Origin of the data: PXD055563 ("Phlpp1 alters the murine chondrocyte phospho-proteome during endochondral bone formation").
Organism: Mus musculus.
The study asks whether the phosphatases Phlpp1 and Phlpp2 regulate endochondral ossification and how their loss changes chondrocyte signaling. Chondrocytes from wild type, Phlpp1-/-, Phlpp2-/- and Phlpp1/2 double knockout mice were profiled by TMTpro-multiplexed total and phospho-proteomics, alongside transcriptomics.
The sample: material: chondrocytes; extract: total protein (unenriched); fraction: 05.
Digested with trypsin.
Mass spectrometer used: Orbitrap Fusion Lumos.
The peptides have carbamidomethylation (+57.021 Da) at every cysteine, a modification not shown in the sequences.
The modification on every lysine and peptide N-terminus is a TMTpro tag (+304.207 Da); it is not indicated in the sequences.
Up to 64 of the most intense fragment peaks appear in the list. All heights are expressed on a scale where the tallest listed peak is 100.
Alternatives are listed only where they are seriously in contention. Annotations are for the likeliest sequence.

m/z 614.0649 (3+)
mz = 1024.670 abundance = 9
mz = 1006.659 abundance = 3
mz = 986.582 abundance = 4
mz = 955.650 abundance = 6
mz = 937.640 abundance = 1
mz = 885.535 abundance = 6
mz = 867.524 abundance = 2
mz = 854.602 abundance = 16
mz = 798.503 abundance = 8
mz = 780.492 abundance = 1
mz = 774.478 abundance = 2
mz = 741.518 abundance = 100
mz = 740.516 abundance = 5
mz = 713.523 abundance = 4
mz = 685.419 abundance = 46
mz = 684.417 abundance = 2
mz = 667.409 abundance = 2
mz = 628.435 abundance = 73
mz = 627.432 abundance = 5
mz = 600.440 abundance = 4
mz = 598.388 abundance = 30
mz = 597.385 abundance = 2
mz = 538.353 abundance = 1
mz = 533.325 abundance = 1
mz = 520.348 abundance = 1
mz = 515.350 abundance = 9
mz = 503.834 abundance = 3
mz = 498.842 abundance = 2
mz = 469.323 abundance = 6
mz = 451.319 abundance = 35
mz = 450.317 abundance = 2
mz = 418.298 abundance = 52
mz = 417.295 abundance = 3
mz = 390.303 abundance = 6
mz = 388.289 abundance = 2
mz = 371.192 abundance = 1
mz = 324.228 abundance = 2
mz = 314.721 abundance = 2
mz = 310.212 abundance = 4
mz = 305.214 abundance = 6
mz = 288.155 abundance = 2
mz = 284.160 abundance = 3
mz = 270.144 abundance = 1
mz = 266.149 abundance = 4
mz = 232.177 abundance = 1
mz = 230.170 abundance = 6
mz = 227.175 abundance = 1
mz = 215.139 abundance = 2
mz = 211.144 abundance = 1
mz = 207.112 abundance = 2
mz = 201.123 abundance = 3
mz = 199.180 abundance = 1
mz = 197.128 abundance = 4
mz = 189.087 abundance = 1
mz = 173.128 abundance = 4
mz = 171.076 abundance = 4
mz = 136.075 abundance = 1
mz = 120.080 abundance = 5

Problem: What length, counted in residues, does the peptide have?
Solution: It has 11 residues.

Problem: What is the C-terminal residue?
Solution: It is lysine (K).

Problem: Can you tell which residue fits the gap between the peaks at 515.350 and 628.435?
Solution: Gap 113.085: leucine or isoleucine (L/I), residue mass 113.084.

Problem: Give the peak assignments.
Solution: 451.319 is y1 +K | 598.388 is y2 +F | 685.419 is y3 +S | 798.503 is y4 +L | 885.535 is y5 +S | 986.582 is y6 +T | 418.298 is b1 +I | 515.350 is b2 +P | 628.435 is b3 +L | 741.518 is b4 +L | 854.602 is b5 +L | 955.650 is b6 +T | 667.409 is y3-H2O | 780.492 is y4-H2O | 867.524 is y5-H2O | 937.640 is b6-H2O | 1024.670 is b7-H2O | 390.303 is a1 | 600.440 is a3 | 713.523 is a4 | 171.076 is TS-H2O internal | 173.128 is SL-CO internal | 189.087 is TS internal | 197.128 is LT-H2O internal | 199.180 is LL-CO internal | 201.123 is SL internal | 211.144 is PL internal | 215.139 is LT internal | 227.175 is LL internal | 270.144 is SLS-H2O internal | 288.155 is SLS internal | 324.228 is PLL internal | 120.080 is imm. F | 305.214 is cleaved tag

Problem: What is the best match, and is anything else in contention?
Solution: IPLLLTSLSFK - 99%

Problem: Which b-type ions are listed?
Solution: b1, b2, b3, b4, b5 and b6.